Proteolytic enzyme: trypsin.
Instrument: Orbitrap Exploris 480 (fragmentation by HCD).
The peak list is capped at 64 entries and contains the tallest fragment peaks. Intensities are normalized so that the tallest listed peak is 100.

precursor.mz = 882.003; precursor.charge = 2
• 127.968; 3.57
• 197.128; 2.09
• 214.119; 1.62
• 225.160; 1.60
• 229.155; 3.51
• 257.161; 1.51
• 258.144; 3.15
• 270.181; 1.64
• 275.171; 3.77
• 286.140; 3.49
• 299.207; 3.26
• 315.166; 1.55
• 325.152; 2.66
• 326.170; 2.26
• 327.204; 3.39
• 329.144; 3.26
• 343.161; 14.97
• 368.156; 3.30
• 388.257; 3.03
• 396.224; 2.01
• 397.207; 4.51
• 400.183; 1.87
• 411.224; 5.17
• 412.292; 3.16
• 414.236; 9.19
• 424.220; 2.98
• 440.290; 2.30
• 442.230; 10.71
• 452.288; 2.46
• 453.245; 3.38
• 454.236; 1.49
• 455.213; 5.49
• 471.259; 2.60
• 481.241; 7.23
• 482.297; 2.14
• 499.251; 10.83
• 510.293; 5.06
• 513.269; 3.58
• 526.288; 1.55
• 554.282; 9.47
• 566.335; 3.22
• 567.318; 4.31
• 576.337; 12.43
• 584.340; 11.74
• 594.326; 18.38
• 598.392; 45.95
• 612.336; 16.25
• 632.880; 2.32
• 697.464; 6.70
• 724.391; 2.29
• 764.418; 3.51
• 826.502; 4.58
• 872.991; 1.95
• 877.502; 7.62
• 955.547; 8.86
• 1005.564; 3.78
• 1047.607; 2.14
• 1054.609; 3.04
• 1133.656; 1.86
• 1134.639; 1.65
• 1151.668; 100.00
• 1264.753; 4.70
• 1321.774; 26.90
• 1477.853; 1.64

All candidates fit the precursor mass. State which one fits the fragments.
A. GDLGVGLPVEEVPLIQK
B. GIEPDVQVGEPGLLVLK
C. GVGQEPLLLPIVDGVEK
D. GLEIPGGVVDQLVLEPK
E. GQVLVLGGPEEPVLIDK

Best fit: A

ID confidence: very high, 99%
Peak annotations: 275.171 is y2+ | 388.257 is y3+ | 598.392 is y5+ | 697.464 is y6+ | 826.502 is y7+ | 955.547 is y8+ | 1054.609 is y9+ | 1151.668 is y10+ | 576.337 is y10++ | 1264.753 is y11+ | 632.880 is y11++ | 1321.774 is y12+ | 1477.853 is y14+ | 286.140 is b3+ | 343.161 is b4+ | 442.230 is b5+ | 499.251 is b6+ | 612.336 is b7+ | 257.161 is y2-H2O+ | 1133.656 is y10-H2O+ | 1134.639 is y10-NH3+ | 325.152 is b4-H2O+ | 424.220 is b5-H2O+ | 481.241 is b6-H2O+ | 594.326 is b7-H2O+ | 258.144 is a3+ | 315.166 is a4+ | 414.236 is a5+ | 471.259 is a6+ | 584.340 is a7+ | 872.991 is parent-H2O++ | 197.128 is internal PV | 214.119 is internal GVG | 270.181 is internal LGV | 326.170 is internal PVE | 327.204 is internal LGVG | 452.288 is internal PLIQ | 455.213 is internal PVEE | 554.282 is internal PVEEV